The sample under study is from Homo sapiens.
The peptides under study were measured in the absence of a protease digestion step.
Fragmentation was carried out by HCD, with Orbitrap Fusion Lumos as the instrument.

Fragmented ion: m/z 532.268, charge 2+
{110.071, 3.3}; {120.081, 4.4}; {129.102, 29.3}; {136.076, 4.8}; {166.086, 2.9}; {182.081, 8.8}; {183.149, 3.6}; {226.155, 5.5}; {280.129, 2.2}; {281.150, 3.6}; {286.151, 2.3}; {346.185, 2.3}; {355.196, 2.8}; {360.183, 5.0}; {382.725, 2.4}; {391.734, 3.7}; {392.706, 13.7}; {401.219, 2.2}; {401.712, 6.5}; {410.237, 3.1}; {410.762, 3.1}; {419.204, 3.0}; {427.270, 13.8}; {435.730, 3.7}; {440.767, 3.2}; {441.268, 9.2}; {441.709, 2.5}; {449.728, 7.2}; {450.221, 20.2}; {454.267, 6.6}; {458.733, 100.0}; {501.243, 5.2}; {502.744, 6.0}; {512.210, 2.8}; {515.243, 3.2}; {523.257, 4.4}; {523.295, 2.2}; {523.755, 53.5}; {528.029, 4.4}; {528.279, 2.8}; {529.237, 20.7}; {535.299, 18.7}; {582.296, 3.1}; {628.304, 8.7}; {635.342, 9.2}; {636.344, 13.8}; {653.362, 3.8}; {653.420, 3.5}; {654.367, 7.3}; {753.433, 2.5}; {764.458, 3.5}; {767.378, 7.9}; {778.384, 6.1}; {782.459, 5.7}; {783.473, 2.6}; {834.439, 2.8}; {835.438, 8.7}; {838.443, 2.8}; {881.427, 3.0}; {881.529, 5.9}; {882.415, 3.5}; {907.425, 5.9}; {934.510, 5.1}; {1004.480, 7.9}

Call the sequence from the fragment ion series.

With m/z 532.268 and charge 2+, the precursor has a neutral mass of 1062.521 Da.

Take water plus a proton (19.018) as the start and read the y series from the C-terminus:
y1 166.086: +147.068 = F
y2 280.129: +114.043 = N
y4 535.299: +255.170 = a gap consistent with R + V
y6 778.384: +243.085 = a gap consistent with D + Q, or E + N, or G + W
y7 907.425: +129.041 = E
Whole peptide (MH+) minus the last y ion: 156.10 = R

Take a proton (1.007) as the start and read the b series from the N-terminus:
b2 286.151: +285.144 = a gap consistent with E + R, or V + W
b4 529.237: +243.086 = a gap consistent with D + Q, or E + N, or G + W
b5 628.304: +99.067 = V
Difference between MH+ less water and the last b ion: 417.21 = a gap that this step does not resolve

b 628.304 plus y 280.129 differs from the neutral mass plus two protons by 156.10 = R

Putting the steps together: RE<gap 243.086>VRNF. This is not a full sequence.

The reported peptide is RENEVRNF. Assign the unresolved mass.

243.086 = NE (calculated 243.086)
Whole peptide: calculated 1062.521 Da, measured 1062.521.

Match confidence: confident, 99%
Peak annotations:
  166.086 y1
  280.129 y2
  535.299 y4
  778.384 y6
  907.425 y7
  286.151 b2
  529.237 b4
  628.304 b5
  392.706 b6++
  449.728 b7++
  419.204 y3-NH3
  512.210 b4-NH3
  767.378 b6-NH3
  881.427 b7-NH3
  501.243 a4
  523.257 p-H2O++
  523.755 p-NH3++
  120.081 immonium F